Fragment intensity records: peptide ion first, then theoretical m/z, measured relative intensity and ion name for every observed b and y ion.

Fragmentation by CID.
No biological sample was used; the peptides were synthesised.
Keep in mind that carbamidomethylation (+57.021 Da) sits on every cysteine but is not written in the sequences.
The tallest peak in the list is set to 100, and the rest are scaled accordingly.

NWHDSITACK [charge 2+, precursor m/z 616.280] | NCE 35
301.1295	5	b2
307.1435	8	y2
378.1806	5	y3
438.1884	8	b3
466.2187	100	y8(2+)
479.2282	13	y4
543.2271	1	b9(2+)
553.2154	8	b4
559.2584	19	y9(2+)
592.3123	4	y5
640.2474	1	b5
679.3444	19	y6
753.3315	4	b6
794.3713	44	y7
854.3792	3	b7
925.4163	3	b8
931.4302	53	y8
1085.4469	5	b9

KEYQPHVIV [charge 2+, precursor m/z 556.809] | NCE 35
231.1703	10	y2
258.1448	1	b2
392.1928	39	b6(2+)
421.2082	3	b3
428.2398	13	y7(2+)
441.7271	93	b7(2+)
467.2976	2	y4
498.2691	100	b8(2+)
549.2667	6	b4
564.3504	8	y5
692.4090	1	y6
783.3784	16	b6
855.4723	4	y7
882.4468	27	b7
984.5149	7	y8

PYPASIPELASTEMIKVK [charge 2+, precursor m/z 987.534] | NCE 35
358.1761	1	b3
429.2133	6	b4
487.3603	2	y4
516.2453	3	b5
618.4008	1	y5
629.3293	9	b6
673.3734	4	y12(2+)
726.3821	6	b7
747.4433	2	y6
773.4315	2	y14(2+)
808.9500	3	y15(2+)
848.4910	6	y7
855.4247	3	b8
857.4764	73	y16(2+)
864.9475	2	b16(2+)
914.4817	12	b17(2+)
935.5230	9	y8
939.0081	7	y17(2+)
968.5088	6	b9
1006.5601	5	y9
1039.5459	2	b10
1119.6442	2	y10
1126.5779	2	b11
1227.6256	2	b12
1248.6868	1	y11
1345.7396	100	y12
1458.8236	4	y13
1487.7086	1	b14
1545.8557	5	y14
1600.7927	3	b15
1616.8928	1	y15
1713.9456	4	y16
1728.8877	2	b16

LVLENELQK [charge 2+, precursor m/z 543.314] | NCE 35
213.1598	22	b2
275.1714	4	y2
326.2438	9	b3
388.2554	8	y3
437.2375	31	y7(2+)
455.2864	7	b4
486.7717	4	y8(2+)
517.2980	8	y4
569.3293	2	b5
631.3409	17	y5
698.3719	5	b6
760.3835	20	y6
811.4560	5	b7
873.4677	100	y7
939.5146	9	b8
972.5360	3	y8